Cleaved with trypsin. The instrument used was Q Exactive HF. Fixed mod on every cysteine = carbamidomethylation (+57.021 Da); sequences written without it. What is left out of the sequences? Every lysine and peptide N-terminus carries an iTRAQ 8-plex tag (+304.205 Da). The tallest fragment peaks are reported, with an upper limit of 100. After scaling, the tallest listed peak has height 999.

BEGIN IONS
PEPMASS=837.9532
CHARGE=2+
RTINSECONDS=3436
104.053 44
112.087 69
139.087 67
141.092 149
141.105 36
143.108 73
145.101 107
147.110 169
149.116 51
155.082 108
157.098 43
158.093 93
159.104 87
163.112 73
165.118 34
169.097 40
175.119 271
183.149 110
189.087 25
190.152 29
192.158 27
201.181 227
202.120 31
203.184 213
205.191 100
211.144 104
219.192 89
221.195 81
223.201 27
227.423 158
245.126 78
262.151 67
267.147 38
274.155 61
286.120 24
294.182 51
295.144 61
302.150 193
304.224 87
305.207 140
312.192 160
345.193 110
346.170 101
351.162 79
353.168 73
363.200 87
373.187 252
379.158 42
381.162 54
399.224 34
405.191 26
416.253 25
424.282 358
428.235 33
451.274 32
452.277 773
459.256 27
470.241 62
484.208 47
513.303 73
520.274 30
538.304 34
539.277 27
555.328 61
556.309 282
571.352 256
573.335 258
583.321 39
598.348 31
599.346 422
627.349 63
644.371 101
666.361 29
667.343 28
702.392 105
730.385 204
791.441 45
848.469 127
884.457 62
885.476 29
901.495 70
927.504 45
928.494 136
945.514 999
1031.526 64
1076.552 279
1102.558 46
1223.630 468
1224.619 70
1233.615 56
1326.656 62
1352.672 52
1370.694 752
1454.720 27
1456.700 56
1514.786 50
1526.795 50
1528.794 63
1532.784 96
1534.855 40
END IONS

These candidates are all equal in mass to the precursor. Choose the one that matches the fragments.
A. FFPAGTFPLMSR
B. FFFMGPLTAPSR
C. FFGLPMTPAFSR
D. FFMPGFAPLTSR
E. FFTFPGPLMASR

D, FFMPGFAPLTSR. For the b and y ions, the match counts are 6 for A, 8 for B, 6 for C, 16 for D and 6 for E.

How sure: firm
Fragment annotation: 175.12 is y1 +R, 262.15 is y2 +S, 363.20 is y3 +T, 573.34 is y5 +PL, 644.37 is y6 +A, 791.44 is y7 +F, 848.47 is y8 +G, 945.51 is y9 +P, 1076.55 is y10 +M, 1223.63 is y11 +F, 452.28 is b1 +F, 599.35 is b2 +F, 730.39 is b3 +M, 884.46 is b5 +PG, 1031.53 is b6 +F, 1102.56 is b7 +A, 158.09 is y1-NH3, 245.13 is y2-NH3, 345.19 is y3-H2O, 346.17 is y3-NH3, 459.26 is y4-NH3, 555.33 is y5-H2O, 556.31 is y5-NH3, 627.35 is y6-NH3, 927.50 is y9-H2O, 928.49 is y9-NH3, 424.28 is a1, 571.35 is a2, 702.39 is a3, 155.08 is int(PG), 169.10 is int(AP), 183.15 is int(PL-CO), 189.09 is int(TS), 211.14 is int(PL), 286.12 is int(MPG), 294.18 is int(PLT-H2O), 302.15 is int(PGF), 312.19 is int(PLT), 373.19 is int(PGFA), 399.22 is int(PLTS), 470.24 is int(PGFAP), 583.32 is int(PGFAPL), 104.05 is imm M, 112.09 is imm R-NH3